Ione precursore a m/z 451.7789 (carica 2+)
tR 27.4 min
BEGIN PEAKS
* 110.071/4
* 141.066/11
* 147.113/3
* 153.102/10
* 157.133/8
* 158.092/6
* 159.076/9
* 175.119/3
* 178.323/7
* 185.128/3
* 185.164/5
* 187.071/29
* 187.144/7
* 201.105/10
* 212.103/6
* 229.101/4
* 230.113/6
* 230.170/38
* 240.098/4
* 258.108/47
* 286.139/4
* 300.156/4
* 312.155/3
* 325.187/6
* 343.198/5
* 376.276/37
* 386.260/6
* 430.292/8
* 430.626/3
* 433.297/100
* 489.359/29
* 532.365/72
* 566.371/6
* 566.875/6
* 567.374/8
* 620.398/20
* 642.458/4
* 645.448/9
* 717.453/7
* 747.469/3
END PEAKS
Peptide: ADALVGK[TMT6plex] [high, 98%]
Chemical formula: C37[13C]4H72N9[15N]O12
Theoretical neutral mass: 901.5436 Da
Matched intensity: 65%
Bonds covered: 5 of 6
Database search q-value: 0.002
Protein match: Complement C3 (C3, Q2UVX4)
Taxon: Bos taurus
Residues the ladder does not order: A1-D2
Ions assigned: 157.133 -> internal AL-CO | 159.076 -> a2+ | 185.128 -> internal AL | 187.071 -> b2+ | 230.113 -> a3+ | 230.170 -> whole tag | 240.098 -> b3-H2O+ | 258.108 -> b3+ | 300.156 -> internal DAL | 376.276 -> y1+ | 433.297 -> y2+ | 532.365 -> y3+ | 645.448 -> y4+

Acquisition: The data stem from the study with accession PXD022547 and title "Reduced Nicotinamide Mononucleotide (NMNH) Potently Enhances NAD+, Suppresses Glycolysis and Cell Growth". Organism of origin: Homo sapiens. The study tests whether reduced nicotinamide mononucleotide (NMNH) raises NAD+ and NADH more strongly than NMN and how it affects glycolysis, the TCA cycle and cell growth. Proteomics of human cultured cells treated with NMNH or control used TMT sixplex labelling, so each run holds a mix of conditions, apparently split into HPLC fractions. Conditions of this sample: material: cultured cells. Protease used: trypsin. Tandem mass spectra were obtained on Orbitrap Fusion Lumos by means of HCD fragmentation.